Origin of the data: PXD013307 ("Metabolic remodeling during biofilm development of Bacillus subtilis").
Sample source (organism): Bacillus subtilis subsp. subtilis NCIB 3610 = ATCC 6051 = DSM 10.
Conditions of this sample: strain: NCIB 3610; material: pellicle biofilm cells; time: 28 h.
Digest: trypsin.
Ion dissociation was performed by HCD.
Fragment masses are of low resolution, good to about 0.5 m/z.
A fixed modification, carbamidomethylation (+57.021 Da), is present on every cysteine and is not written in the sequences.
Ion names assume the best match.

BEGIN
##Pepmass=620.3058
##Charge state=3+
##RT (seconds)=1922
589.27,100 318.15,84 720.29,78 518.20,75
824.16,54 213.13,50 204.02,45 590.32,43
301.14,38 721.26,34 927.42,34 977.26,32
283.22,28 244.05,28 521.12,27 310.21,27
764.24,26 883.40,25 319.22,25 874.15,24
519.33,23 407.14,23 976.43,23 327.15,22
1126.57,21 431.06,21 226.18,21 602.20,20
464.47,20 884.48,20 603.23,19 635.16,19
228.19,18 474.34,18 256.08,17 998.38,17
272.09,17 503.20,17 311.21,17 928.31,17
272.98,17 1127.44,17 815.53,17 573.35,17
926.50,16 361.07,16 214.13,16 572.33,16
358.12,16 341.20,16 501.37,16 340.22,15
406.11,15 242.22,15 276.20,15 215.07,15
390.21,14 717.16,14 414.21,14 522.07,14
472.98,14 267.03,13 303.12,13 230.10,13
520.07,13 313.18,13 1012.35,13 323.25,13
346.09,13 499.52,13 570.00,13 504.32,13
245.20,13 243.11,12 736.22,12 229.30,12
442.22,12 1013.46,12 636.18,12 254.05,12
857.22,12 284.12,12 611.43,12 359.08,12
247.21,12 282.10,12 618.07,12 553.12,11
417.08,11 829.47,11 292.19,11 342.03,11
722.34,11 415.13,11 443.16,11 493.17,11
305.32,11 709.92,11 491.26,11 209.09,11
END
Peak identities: 204.02 is y2 +GK, 318.15 is y3 +N, 518.20 is y5 +SI, 589.27 is y6 +A, 720.29 is y7 +M, 883.40 is y8 +Y, 1012.35 is y9 +E, 1126.57 is y10 +N, 824.16 is y14^2, 213.13 is b2 +IV, 327.15 is b3 +N, 976.43 is b8, 301.14 is y3-NH3, 414.21 is y4-NH3 or a4, 442.22 is b4 or y8^2, 519.33 is y5 M+1, 590.32 is y6 M+1, 721.26 is y7 M+1, 1127.44 is y10 M+1
Shortlist:
  IVNDKYNEYMASINGK: 99%
Formula: C81H127N21O27S; Matched intensity: 37%; Backbone bonds with an ion: 10 of 15; Protein: Protein YwqH (ywqH, P96720); Position in protein: 80-95; Organism: Bacillus subtilis; Neutral mass: 1857.896 Da; Residues whose order the peaks leave open: I1-V2, D4-Y6, S12-I13, G15-K16